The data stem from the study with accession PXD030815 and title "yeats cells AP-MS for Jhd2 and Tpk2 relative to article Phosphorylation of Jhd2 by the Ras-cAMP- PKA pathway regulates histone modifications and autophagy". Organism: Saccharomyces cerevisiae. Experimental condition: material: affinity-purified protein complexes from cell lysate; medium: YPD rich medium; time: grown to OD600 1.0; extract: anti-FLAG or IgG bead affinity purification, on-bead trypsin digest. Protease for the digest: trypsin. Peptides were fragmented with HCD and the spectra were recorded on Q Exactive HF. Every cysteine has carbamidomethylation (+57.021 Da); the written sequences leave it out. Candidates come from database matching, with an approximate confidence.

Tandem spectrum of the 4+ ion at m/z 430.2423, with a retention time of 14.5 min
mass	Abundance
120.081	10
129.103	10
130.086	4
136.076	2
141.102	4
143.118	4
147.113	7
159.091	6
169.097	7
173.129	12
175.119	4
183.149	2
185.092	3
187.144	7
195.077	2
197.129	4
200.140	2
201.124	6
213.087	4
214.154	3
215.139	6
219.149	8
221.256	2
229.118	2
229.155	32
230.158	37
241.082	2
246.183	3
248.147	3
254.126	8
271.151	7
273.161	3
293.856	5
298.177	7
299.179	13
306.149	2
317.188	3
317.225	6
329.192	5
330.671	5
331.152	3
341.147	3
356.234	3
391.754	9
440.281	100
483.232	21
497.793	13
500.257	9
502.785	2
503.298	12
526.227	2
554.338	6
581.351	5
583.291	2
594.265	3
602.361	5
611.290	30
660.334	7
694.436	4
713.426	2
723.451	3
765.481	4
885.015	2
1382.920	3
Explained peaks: 141.102 int(PA-CO) | 169.097 int(PA) | 175.119 y1 | 185.092 int(PD-CO) | 201.124 int(ID-CO) | 213.087 int(PD) | 229.118 int(ID) | 254.126 b2-NH3 | 271.151 b2 | 293.856 y8^3 | 306.149 b5^2 | 329.192 y3 | 341.147 int(PDQ) | 356.234 y6^2 | 391.754 y7^2 | 440.281 y8^2 | 483.232 b4 | 497.793 y9^2 | 554.338 y10^2 | 581.351 y5-NH3 | 583.291 a5 | 594.265 b5-NH3 | 611.290 b5 | 694.436 y6-NH3 | 765.481 y7-NH3
Candidate: NRPDQIDPAILRPGR, confident, 99%
Formula: C73H124N26O22; Explained intensity: 51%; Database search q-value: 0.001; Organism: Saccharomyces cerevisiae; Peptide ends: one end was not made by the enzyme; Order not shown by the fragments: N1-R2, P3-D4, I10-R12, P13-G14